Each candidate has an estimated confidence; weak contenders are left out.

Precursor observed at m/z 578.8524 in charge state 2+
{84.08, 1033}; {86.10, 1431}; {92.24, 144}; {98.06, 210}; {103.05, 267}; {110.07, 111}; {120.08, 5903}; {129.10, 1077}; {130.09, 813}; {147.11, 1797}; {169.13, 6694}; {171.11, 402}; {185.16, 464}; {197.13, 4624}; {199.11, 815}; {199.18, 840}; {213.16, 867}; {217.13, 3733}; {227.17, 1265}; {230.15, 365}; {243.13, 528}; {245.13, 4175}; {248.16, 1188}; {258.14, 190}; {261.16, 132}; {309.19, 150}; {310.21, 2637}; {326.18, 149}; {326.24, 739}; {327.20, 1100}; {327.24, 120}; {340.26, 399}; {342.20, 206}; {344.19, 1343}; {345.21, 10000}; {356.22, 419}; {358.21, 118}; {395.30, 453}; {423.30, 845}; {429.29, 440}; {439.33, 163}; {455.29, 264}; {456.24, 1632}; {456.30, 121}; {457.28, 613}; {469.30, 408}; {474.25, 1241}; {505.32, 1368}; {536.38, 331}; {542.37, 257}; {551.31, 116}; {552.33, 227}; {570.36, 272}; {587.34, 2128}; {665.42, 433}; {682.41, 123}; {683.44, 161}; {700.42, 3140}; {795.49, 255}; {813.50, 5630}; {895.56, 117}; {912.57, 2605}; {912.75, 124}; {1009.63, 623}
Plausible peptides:
- FPVLILEPTK [confident, 99%]
Modified residues: none | Chemical formula: C57H93N11O14 | Intensity explained: 96% | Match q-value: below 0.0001 | Protein match: mitogen-activated protein kinase kinase kinase (MAP3K5, A0A8C0M897) | Residues: 551-560 | Organism: Canis lupus | Measured neutral mass: 1155.690 Da | Stretches of unproven order: none
Assigned peaks:
imm. K-NH3	84.08
imm. L/I	86.10
imm. F	120.08
y_1-H2O	129.10
y_1-NH3	130.09
y_1	147.11
internal PV-CO	169.13
internal PT-CO	171.11
internal VL-CO	185.16
internal PV	197.13
internal PT	199.11
internal LI-CO	199.18
internal VL	213.16
a_2	217.13
internal LI	227.17
y_2-H2O	230.15
internal LE	243.13
b_2	245.13
y_2	248.16
internal PVL	310.21
b_3-H2O	326.18
internal VLI	326.24
y_3-H2O	327.20
internal LIL	340.26
y_6-NH3²⁺	342.20
b_3	344.19
y_3	345.21
internal ILE	356.22
internal PVLI	423.30
a_4	429.29
internal VLIL	439.33
y_4-H2O	456.24
b_4	457.28
internal LILE	469.30
y_4	474.25
y_9²⁺	505.32
internal PVLIL	536.38
a_5	542.37
b_5	570.36
y_5	587.34
internal PVLILE	665.42
y_6-H2O	682.41
y_6	700.42
y_7-H2O	795.49
y_7	813.50
y_8	912.57
y_9	1009.63

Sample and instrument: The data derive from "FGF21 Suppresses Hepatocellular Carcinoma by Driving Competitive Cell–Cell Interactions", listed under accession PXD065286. This one is from Canis lupus familiaris. MDCK cells with Tet-induced Scrib shRNA, biotin-switch assay, S-nitrosylated cysteines labelled with iodoTMT, anti-FLAG immunoprecipitation of ASK1, tryptic digestion, LC-MS/MS on Q Exactive. The sample: strain: MDCK; material: cells; genotype: FLAG-tagged ASK1 stable expression with tetracycline-inducible Scrib shRNA; extract: biotin switch, anti-FLAG immunoprecipitation of ASK1, trypsin digest. Digested with trypsin. MS used: Q Exactive.